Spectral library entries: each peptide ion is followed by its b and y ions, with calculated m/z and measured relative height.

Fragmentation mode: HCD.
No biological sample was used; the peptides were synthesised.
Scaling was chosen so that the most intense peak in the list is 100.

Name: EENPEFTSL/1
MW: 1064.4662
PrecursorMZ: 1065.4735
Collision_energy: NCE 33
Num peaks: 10
219.134 41 y2
259.092 56 b2
320.182 15 y3
373.135 100 b3
467.250 19 y4
470.188 24 b4
599.231 35 b5
693.345 85 y6
746.299 24 b6
847.347 11 b7

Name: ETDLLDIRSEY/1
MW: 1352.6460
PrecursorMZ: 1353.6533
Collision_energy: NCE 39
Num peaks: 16
182.081 4 y1
231.098 3 b2
346.124 44 b3
398.156 3 y3
459.209 13 b4
554.257 12 y4
572.293 3 b5
667.341 100 y5
687.320 4 b6
782.368 3 y6
895.452 1 y7
956.505 3 b8
1008.536 13 y8
1043.537 1 b9
1172.579 3 b10
1224.611 1 y10

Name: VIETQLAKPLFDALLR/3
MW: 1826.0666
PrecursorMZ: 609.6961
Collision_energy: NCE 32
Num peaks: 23
175.119 8 y1
213.160 43 b2
288.203 3 y2
342.202 7 b3
401.287 4 y3
443.250 2 b4
472.324 25 y4
472.782 15 y8^2+
536.829 13 y9^2+
571.309 2 b5
572.348 5 y10^2+
587.351 13 y5
628.890 9 y11^2+
692.919 10 y12^2+
734.420 17 y6
743.443 28 y13^2+
807.964 68 y14^2+
847.504 7 y7
864.506 16 y15^2+
944.556 100 y8
1072.651 16 y9
1143.688 18 y10
1256.772 6 y11

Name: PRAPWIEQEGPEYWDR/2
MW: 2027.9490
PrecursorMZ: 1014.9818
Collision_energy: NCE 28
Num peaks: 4
175.119 100 y1
639.289 25 y4
922.405 50 y7
1107.558 50 b9

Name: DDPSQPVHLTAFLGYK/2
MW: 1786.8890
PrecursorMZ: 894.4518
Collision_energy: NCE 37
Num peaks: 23
147.113 95 y1
231.061 24 b2
310.176 67 y2
328.114 26 b3
367.198 100 y3
415.146 19 b4
480.282 51 y4
525.293 39 y9^2+
543.205 23 b5
623.353 15 y11^2+
627.350 41 y5
698.387 33 y6
779.425 9 y14^2+
799.435 73 y7
876.385 17 b8
912.519 46 y8
989.469 12 b9
1049.578 57 y9
1090.516 7 b10
1148.646 10 y10
1245.699 64 y11
1308.622 7 b12
1460.790 5 y13

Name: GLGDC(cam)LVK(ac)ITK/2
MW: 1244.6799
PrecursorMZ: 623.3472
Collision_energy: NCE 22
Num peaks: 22
147.113 19 y1
171.113 41 b2
228.134 13 b3
248.160 43 y2
343.161 27 b4
361.245 28 y3
452.270 16 y7^2+
503.192 13 b5
509.784 11 y8^2+
531.350 69 y4
538.294 100 y9^2+
594.836 15 y10^2+
616.276 20 b6
630.419 56 y5
715.344 27 b7
743.503 33 y6
885.450 17 b8
903.533 41 y7
998.534 23 b9
1018.560 17 y8
1075.582 79 y9
1099.582 14 b10

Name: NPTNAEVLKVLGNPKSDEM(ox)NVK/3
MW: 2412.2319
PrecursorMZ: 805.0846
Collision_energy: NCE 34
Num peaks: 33
147.113 44 y1
212.103 73 b2
246.181 17 y2
313.151 30 b3
427.194 14 b4
498.231 23 b5
507.260 14 y4
532.258 68 y9^2+
589.280 11 y10^2+
617.790 27 y11^2+
627.273 14 b6
636.302 17 y5
674.332 23 y12^2+
723.867 38 y13^2+
726.342 14 b7
787.914 42 y14^2+
838.361 48 y7
839.426 18 b8
844.456 61 y15^2+
893.990 50 y16^2+
958.512 58 y17^2+
966.456 9 y8
994.030 82 y18^2+
1051.052 100 y19^2+
1063.509 47 y9
1066.589 12 b10
1084.536 18 b20^2+
1101.575 61 y20^2+
1177.552 11 y10
1179.673 9 b11
1234.573 33 y11
1347.657 24 y12
1446.726 11 y13

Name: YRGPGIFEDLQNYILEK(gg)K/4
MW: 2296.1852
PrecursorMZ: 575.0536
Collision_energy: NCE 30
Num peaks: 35
147.113 6 y1
195.129 1 y2^2+
266.137 2 b5^2+
316.192 7 y4^2+
320.172 5 b2
322.679 11 b6^2+
372.734 4 y5^2+
377.193 3 b3
389.251 31 y2
396.214 8 b7^2+
454.266 1 y6^2+
460.735 5 b8^2+
511.287 2 y7^2+
518.293 25 y3
531.267 38 b5
574.790 8 b10^2+
575.317 12 y8^2+
631.377 100 y4
631.859 6 y9^2+
638.820 12 b11^2+
644.352 89 b6
689.372 10 y10^2+
695.841 19 b12^2+
744.461 43 y5
753.894 9 y11^2+
777.373 8 b13^2+
791.420 14 b7
827.428 9 y12^2+
907.525 10 y6
920.462 3 b8
1021.568 13 y7
1035.489 7 b9
1148.573 2 b10
1149.626 5 y8
1377.737 1 y10

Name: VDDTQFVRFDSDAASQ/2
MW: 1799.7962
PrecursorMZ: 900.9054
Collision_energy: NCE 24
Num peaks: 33
147.076 46 y1
215.103 3 b2
234.108 100 y2
305.146 20 y3
330.130 5 b3
376.183 6 y4
431.177 7 b4
491.210 3 y5
559.236 7 b5
578.242 5 y6
693.269 1 y7
706.304 10 b6
713.318 16 b12^2+
736.344 1 y13^2+
748.836 21 b13^2+
784.355 17 b14^2+
805.373 9 b7
827.871 17 b15^2+
840.337 4 y8
961.474 13 b8
996.438 25 y9
1095.506 11 y10
1108.542 7 b9
1223.569 15 b10
1242.575 15 y11
1310.601 9 b11
1370.634 5 y12
1425.628 20 b12
1471.681 2 y13
1496.665 33 b13
1567.702 71 b14
1586.708 1 y14
1654.734 23 b15

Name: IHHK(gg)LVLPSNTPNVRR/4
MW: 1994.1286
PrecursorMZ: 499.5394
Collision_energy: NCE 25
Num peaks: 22
175.119 2 y1
251.150 3 b2
315.677 2 b4^2+
347.525 16 y9^3+
372.219 9 b5^2+
385.219 4 y10^3+
388.209 2 b3
421.753 20 b6^2+
472.257 4 y8^2+
478.295 24 b7^2+
520.783 100 y9^2+
536.650 2 y13^3+
577.325 23 y10^2+
582.336 6 y14^3+
626.860 11 y11^2+
627.359 8 b10^2+
628.022 5 y15^3+
630.347 2 b4
641.384 1 y5
683.402 4 y12^2+
743.431 3 b5
955.584 4 b7

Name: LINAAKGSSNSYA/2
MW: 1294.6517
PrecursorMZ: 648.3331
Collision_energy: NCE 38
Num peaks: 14
227.175 100 b2
253.118 79 y2
341.218 63 b3
412.255 37 b4
483.293 16 b5
668.409 5 b7
755.441 5 b8
813.374 21 y8
842.473 5 b9
884.411 11 y9
955.448 11 y10
956.516 16 b10
1043.548 11 b11
1069.491 21 y11

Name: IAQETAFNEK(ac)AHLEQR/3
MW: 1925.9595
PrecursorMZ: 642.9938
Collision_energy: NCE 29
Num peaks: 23
175.119 10 y1
185.128 29 b2
303.178 20 y2
313.187 19 b3
341.685 3 y5^2+
432.220 16 y3
442.230 6 b4
462.257 9 y7^2+
526.778 14 y8^2+
545.304 21 y4
583.799 48 y9^2+
657.333 83 y10^2+
682.363 33 y5
692.852 75 y11^2+
743.376 100 y12^2+
753.400 31 y6
807.897 95 y13^2+
871.926 37 y14^2+
907.445 50 y15^2+
923.506 17 y7
1052.548 11 y8
1166.591 15 y9
1313.660 8 y10